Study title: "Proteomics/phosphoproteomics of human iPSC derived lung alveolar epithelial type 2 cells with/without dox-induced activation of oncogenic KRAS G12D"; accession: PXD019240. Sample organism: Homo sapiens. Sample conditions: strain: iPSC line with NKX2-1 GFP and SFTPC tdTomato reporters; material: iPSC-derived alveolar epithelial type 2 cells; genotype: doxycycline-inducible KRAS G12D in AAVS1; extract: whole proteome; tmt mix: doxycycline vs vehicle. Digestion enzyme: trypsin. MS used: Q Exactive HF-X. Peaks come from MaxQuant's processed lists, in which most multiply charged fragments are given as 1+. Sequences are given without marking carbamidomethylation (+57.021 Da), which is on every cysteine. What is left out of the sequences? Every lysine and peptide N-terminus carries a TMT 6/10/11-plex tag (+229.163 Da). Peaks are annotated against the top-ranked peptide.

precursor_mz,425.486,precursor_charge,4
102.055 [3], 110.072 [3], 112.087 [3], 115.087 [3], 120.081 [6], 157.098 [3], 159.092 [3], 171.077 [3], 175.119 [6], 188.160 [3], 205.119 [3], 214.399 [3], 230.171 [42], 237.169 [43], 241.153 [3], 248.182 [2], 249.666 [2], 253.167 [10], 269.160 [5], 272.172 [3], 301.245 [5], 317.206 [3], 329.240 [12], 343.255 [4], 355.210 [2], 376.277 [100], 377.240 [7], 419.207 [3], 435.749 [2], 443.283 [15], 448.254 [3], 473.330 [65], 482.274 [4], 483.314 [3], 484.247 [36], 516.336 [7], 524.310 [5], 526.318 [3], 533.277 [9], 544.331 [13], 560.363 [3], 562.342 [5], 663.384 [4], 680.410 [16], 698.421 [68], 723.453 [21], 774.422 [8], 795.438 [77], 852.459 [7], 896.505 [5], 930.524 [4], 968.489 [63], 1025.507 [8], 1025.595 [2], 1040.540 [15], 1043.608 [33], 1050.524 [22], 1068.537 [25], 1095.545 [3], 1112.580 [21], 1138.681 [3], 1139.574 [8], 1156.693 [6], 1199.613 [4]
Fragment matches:
- 376.277: y1
- 795.438: b4
- 473.330: y2
- 237.169: y2^2+
- 230.171: intact tag
- 484.247: b6^2+
- 1068.537: b7
- 1050.524: b7-H2O
- 680.410: b3
- 1040.540: a7
- 1139.574: b8
- 377.240: b1
- 852.459: b5
- 120.081: imm. F
- 524.310: b2
- 663.384: b3-NH3
- 560.363: y3
- 419.207: internal FRN[+0.9840]
- 112.087: imm. R-NH3
- 272.172: y3-NH3^2+
Possible identities:
* FFRN[+0.9840]GDTASPK (high, 98%)
Elemental formula: C71[13C]8H121N17[15N]2O22 | Calculated mass: 1697.9143 Da | Cleavages seen: 10 of 10 | From protein: Protein disulfide-isomerase (P4HB, P07237) | Protein positions: 104-114 | Precursor neutral mass: 1697.915 Da | Order taken from the database: none